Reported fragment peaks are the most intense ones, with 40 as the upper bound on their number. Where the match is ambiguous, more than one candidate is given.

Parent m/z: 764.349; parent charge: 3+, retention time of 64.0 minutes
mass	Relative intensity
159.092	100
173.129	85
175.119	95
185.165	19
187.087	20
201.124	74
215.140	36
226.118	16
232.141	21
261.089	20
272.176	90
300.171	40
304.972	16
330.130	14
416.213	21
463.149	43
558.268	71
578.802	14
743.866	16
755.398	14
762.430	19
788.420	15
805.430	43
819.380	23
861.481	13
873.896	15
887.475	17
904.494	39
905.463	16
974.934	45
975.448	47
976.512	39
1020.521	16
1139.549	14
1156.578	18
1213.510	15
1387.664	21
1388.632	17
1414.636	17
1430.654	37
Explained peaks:
  159.092 imm W
  175.119 y1
  272.176 a2
  463.149 internal SDME
  805.430 y6
  300.171 b2
  904.494 y7
  1430.654 y11
  1156.578 y9
  887.475 y7-NH3
  1139.549 y9-NH3
  578.802 y9^2
Possible peptides:
1) IWSDMEVNC[+57.0215]HDVSWSVK[+43.0058]R (confidence 35%)
Neutral mass: 2290.025 Da

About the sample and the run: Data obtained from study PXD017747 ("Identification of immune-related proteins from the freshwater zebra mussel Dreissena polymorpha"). Derived from Dreissena polymorpha. The proteins had been digested by trypsin. Tandem mass spectra were obtained on Q Exactive HF.